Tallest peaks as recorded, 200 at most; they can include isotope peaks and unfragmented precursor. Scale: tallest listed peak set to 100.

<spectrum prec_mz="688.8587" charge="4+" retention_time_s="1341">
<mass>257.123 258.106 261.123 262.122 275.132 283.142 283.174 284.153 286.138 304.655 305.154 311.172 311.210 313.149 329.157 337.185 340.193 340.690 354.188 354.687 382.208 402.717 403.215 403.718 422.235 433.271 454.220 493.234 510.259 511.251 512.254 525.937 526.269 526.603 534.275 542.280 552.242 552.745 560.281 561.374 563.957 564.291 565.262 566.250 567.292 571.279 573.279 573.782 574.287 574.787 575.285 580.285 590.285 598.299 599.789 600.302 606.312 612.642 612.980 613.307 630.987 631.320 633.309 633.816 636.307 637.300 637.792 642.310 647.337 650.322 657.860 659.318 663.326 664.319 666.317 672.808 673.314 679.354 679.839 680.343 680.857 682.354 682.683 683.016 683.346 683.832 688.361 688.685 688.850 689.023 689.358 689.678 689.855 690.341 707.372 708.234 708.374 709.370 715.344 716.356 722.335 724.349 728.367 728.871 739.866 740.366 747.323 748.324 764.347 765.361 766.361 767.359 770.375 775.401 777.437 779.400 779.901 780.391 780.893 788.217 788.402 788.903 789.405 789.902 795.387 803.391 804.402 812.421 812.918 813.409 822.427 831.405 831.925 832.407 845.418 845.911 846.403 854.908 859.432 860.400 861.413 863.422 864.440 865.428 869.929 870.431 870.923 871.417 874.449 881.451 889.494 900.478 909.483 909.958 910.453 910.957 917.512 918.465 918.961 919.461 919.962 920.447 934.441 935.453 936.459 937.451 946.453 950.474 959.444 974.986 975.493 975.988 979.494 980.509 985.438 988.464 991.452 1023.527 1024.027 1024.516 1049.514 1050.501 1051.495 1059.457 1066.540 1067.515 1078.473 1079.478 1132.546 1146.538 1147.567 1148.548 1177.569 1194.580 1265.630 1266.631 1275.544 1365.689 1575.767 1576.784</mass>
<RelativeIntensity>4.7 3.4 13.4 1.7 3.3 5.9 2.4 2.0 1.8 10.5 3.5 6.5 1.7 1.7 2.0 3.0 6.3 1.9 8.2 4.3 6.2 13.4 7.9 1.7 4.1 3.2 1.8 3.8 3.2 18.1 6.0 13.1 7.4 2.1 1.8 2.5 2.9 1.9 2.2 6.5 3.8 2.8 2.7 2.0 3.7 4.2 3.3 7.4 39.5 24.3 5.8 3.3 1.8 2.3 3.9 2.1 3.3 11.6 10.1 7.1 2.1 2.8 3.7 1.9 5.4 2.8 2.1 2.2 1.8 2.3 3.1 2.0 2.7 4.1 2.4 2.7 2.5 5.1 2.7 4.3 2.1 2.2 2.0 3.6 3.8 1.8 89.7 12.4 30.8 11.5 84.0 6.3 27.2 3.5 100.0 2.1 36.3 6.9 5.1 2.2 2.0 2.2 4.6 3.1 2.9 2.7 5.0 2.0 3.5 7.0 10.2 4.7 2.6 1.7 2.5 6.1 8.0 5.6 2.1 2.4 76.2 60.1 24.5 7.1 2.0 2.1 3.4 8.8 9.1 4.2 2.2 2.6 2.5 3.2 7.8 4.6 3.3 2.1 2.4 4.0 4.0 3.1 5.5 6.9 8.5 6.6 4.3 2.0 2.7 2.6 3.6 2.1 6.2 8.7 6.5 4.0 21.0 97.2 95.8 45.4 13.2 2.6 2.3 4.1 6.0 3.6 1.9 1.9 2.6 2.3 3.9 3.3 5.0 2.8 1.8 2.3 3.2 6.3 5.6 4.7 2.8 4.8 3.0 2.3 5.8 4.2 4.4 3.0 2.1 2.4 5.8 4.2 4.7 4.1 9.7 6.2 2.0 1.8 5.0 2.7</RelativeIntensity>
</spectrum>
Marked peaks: 433.271: y4, 561.374: y5, 777.437: y7, 979.494: y9, 1066.540: y10, 1194.580: y11, 1265.630: y12, 633.309: y12^2+, 739.866: y14^2+, 1575.767: y15, 788.402: y15^2+, 525.937: y15^3+, 869.929: y16^2+, 580.285: y16^3+, 918.465: y17^2+, 612.642: y17^3+, 974.986: y18^2+, 1023.527: y19^2+, 286.138: b3, 454.220: b5, 511.251: b6, 707.372: b8, 917.512: b10, 874.449: y8-H2O, 1049.514: y10-NH3, 1177.569: y11-NH3, 779.400: y15-H2O^2+, 779.901: y15-NH3^2+, 909.958: y17-NH3^2+, 493.234: b6-H2O, 590.285: b7-H2O, 261.123: internal-PY, 311.172: internal-PNV, 313.149: internal-SPAG, 382.208: internal-PNVA, 422.235: internal-PAGPV, 682.354: internal-PIPYPN, 512.254: b6 M+1, 526.269: y15^3+ M+1, 526.603: y15^3+ M+2, 612.980: y17^3+ M+1, 633.816: y12^2+ M+1, 708.374: b8 M+1, 740.366: y14^2+ M+1, 788.903: y15^2+ M+1, 789.405: y15^2+ M+2, 789.902: y15^2+ M+3, 870.431: y16^2+ M+1, 910.453: y17-NH3^2+ M+1, 910.957: y17-NH3^2+ M+2, 918.961: y17^2+ M+1, 919.461: y17^2+ M+2, 919.962: y17^2+ M+3, 975.493: y18^2+ M+1, 975.988: y18^2+ M+2, 1024.027: y19^2+ M+1, 1266.631: y12 M+1
Hits:
- TPSPAGPVPIPYPNVAQSSDTDKGTKK	0.99
Modifications: none
Theoretical neutral mass: 2751.4079 Da
Error: -0.8 ppm
Bond coverage: 16 of 26
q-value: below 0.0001
Protein's organism: Myxococcus xanthus
Neutral mass: 2751.406 Da

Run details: The sample was taken from Myxococcus xanthus. Sample conditions: material: cells; treatment: biotin 100 µM and cephalexin 35 µg/ml; time: 4 h; medium: 1% CTT liquid medium; extract: streptavidin enrichment of biotinylated proteins, on-bead tryptic digest. For digestion, trypsin was used. The peptide ions were fragmented by HCD; the mass spectrometer was Orbitrap Exploris 480.